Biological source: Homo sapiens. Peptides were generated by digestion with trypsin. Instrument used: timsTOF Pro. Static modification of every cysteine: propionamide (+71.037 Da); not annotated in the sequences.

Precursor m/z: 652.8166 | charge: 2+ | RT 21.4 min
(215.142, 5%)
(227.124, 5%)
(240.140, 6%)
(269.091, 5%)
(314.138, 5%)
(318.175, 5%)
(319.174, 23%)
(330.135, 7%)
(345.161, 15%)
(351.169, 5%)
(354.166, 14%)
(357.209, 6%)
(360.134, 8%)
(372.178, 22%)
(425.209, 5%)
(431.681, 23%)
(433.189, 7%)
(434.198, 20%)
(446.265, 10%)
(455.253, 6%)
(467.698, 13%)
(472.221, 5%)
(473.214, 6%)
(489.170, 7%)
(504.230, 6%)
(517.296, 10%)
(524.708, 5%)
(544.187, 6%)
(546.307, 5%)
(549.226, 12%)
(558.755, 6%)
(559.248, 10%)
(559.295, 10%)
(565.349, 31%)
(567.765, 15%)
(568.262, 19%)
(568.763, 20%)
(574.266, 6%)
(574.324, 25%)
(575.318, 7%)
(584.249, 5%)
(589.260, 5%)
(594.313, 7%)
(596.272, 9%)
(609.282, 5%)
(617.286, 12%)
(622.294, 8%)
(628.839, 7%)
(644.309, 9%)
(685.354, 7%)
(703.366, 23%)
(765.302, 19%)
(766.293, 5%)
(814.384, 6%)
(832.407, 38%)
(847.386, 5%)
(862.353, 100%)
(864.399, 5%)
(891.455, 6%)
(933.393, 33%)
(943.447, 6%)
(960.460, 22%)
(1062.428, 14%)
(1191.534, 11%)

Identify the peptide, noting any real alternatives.
LGCQEEGAAEVK (prob. 99%)

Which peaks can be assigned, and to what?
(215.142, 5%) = ?
(227.124, 5%) = ?
(240.140, 6%) = ?
(269.091, 5%) = ?
(314.138, 5%) = ?
(318.175, 5%) = ?
(319.174, 23%) = ?
(330.135, 7%) = ?
(345.161, 15%) = b3
(351.169, 5%) = ?
(354.166, 14%) = ?
(357.209, 6%) = y3-H2O
(360.134, 8%) = internal-GCQ
(372.178, 22%) = ?
(425.209, 5%) = ?
(431.681, 23%) = ?
(433.189, 7%) = ?
(434.198, 20%) = ?
(446.265, 10%) = y4
(455.253, 6%) = ?
(467.698, 13%) = ?
(472.221, 5%) = y9-NH3++
(473.214, 6%) = b4
(489.170, 7%) = ?
(504.230, 6%) = ?
(517.296, 10%) = y5
(524.708, 5%) = ?
(544.187, 6%) = ?
(546.307, 5%) = ?
(549.226, 12%) = ?
(558.755, 6%) = y10-H2O++
(559.248, 10%) = y10-NH3++
(559.295, 10%) = ?
(565.349, 31%) = ?
(567.765, 15%) = y10++
(568.262, 19%) = y10++ iso1
(568.763, 20%) = y10++ iso2
(574.266, 6%) = ?
(574.324, 25%) = y6
(575.318, 7%) = ?
(584.249, 5%) = b5-H2O
(589.260, 5%) = ?
(594.313, 7%) = ?
(596.272, 9%) = y11++
(609.282, 5%) = ?
(617.286, 12%) = ?
(622.294, 8%) = ?
(628.839, 7%) = ?
(644.309, 9%) = prec-NH3++
(685.354, 7%) = y7-H2O
(703.366, 23%) = y7
(765.302, 19%) = ?
(766.293, 5%) = ?
(814.384, 6%) = y8-H2O
(832.407, 38%) = y8
(847.386, 5%) = ?
(862.353, 100%) = ?
(864.399, 5%) = ?
(891.455, 6%) = ?
(933.393, 33%) = ?
(943.447, 6%) = y9-NH3
(960.460, 22%) = y9
(1062.428, 14%) = ?
(1191.534, 11%) = y11

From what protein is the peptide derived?
G protein-coupled receptor kinase 5 (GRK5, P34947), residues 432 to 443.

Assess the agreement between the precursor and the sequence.
Calculated m/z 652.8112 implies an error of +8.3 ppm.